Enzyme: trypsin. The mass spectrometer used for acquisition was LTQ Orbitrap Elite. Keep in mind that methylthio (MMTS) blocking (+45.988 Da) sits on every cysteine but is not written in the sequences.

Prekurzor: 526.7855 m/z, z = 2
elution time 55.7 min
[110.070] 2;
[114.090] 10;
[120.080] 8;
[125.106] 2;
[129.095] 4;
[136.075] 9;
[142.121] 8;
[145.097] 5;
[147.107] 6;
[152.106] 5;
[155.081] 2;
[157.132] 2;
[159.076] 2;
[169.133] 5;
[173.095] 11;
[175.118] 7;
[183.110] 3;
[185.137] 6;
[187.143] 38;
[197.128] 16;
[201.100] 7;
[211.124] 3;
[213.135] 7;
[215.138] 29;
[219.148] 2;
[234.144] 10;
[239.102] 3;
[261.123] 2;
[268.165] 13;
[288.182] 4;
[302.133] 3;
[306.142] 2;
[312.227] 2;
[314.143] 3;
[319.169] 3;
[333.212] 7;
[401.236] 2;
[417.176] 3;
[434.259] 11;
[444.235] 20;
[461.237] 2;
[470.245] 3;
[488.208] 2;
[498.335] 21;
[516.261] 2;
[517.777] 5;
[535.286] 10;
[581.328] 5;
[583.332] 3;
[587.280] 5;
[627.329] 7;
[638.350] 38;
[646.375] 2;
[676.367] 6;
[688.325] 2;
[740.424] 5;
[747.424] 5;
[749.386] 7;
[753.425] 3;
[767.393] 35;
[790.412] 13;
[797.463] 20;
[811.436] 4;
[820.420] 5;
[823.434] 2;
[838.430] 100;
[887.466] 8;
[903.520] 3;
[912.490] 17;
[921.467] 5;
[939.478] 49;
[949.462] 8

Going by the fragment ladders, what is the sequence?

Converting the precursor at m/z 526.7855 (2+) to neutral mass gives 1051.556 Da.

y series, C-terminal end first, starting from the mass of water plus a proton (19.018):
y2 234.144: +215.126 = a gap that could be K + S
y3 333.212: +99.068 = V
y4 434.259: +101.047 = T
y5 581.328: +147.069 = F
y6 638.350: +57.022 = G
y7 767.393: +129.043 = E
y8 838.430: +71.037 = A
y9 939.478: +101.048 = T
MH+ - last y ion: 113.09 = L/I

These steps get as far as LTAEGFTV[215.126 Da], leaving the gaps open. L = Leu or Ile.

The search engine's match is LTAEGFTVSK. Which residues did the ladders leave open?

SK accounts for the 215.126 gap (calc. 215.127).
The whole peptide comes to 1051.555 Da, against 1051.556 measured.

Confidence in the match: 0.99
What each peak is:
234.144,y2+
333.212,y3+
434.259,y4+
581.328,y5+
638.350,y6+
767.393,y7+
838.430,y8+
939.478,y9+
470.245,y9++
215.138,b2+
749.386,y7-H2O+
820.420,y8-H2O+
921.467,y9-H2O+
461.237,y9-H2O++
197.128,b2-H2O+
268.165,b3-H2O+
187.143,a2+
517.777,prec-H2O++
302.133,int(TAE)
306.142,int(GFT)
120.080,imm. F